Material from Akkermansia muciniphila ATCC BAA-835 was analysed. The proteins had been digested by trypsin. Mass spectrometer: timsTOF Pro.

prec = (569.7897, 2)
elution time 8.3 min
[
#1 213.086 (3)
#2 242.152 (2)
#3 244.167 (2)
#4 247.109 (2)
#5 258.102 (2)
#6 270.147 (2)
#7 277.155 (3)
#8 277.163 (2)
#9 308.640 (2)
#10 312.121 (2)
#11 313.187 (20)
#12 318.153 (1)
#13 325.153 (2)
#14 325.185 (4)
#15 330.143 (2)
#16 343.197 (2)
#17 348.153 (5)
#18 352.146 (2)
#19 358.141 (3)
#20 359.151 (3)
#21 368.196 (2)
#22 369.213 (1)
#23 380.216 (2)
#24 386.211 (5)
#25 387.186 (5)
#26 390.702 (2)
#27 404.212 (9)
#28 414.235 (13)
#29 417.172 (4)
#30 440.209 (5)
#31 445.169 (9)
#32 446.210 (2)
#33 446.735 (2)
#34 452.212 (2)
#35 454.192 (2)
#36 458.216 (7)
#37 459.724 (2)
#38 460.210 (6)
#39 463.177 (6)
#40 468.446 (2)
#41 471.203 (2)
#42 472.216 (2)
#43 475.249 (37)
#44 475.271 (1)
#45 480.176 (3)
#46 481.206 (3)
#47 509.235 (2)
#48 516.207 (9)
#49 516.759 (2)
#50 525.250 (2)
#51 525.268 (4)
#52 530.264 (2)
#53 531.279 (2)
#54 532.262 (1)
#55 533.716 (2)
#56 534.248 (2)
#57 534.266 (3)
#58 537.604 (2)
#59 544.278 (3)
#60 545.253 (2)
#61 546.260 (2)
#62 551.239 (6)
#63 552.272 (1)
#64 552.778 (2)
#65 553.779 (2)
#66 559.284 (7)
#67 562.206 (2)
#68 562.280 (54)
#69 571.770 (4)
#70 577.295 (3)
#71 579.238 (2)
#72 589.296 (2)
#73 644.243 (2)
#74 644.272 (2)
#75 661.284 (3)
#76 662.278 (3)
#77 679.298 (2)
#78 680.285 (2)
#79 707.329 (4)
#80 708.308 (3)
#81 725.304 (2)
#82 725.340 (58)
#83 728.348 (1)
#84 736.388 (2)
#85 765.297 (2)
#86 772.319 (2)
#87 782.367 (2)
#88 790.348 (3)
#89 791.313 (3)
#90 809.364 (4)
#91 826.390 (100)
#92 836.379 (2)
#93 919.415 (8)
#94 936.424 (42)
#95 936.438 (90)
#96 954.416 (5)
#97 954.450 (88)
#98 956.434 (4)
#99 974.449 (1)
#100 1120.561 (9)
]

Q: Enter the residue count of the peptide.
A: Length: 10 residues.

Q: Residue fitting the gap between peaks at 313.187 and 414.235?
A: The peaks are 101.048 apart, matching threonine (T) with residue mass 101.048.

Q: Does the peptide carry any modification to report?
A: Nope.

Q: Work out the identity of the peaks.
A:
- 404.212: y(3)
- 475.249: y(4)
- 562.280: y(5)
- 725.340: y(6)
- 826.390: y(7)
- 954.450: y(8)
- 534.266: y(9)^2
- 313.187: b(3)
- 414.235: b(4)
- 577.295: b(5)
- 387.186: y(3)-NH3
- 545.253: y(5)-NH3
- 707.329: y(6)-H2O
- 809.364: y(7)-NH3
- 936.438: y(8)-H2O
- 525.268: y(9)-H2O^2
- 559.284: b(5)-H2O
- 974.449: b(9)-H2O
- 325.185: int(IQT-H2O)
- 343.197: int(IQT)
- 352.146: int(TYS)

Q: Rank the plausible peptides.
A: AIQTYSAQEK (0.99)